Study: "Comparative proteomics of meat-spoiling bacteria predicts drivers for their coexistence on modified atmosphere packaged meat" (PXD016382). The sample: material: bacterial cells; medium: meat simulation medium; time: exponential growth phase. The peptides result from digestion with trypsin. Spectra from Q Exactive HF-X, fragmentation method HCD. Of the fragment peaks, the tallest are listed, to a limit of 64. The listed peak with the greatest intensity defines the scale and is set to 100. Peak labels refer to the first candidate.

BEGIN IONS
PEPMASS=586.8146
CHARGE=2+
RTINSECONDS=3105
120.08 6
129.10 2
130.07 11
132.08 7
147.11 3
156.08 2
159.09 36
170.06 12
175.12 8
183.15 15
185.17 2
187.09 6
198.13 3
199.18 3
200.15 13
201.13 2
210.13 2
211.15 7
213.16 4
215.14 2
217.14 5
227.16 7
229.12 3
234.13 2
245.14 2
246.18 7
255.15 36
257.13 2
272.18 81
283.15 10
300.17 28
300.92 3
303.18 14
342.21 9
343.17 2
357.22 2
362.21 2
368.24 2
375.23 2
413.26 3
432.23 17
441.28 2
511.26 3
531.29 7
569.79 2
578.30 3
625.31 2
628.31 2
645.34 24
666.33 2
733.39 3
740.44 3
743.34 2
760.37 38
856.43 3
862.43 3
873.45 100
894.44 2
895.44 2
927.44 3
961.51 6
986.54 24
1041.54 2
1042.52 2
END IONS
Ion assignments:
y1	175.12
y3	303.18
y4	432.23
y5	531.29
y6	645.34
y7	760.37
y8	873.45
y9	986.54
b2	300.17
b3	413.26
y6-NH3	628.31
y7-NH3	743.34
y8-NH3	856.43
b5-NH3	625.31
a2	272.18
precursor-NH3++	578.30
internal-LD-CO	201.13
internal-LD	229.12
internal-LLD	342.21
internal-LDN	343.17
imm. W	159.09
Putative peptide: WLLDNVEGAR
Probability correct: 65%
Competing matches: WILDNVEGAR, probability 30%
The sequence fits with Ile and with Leu.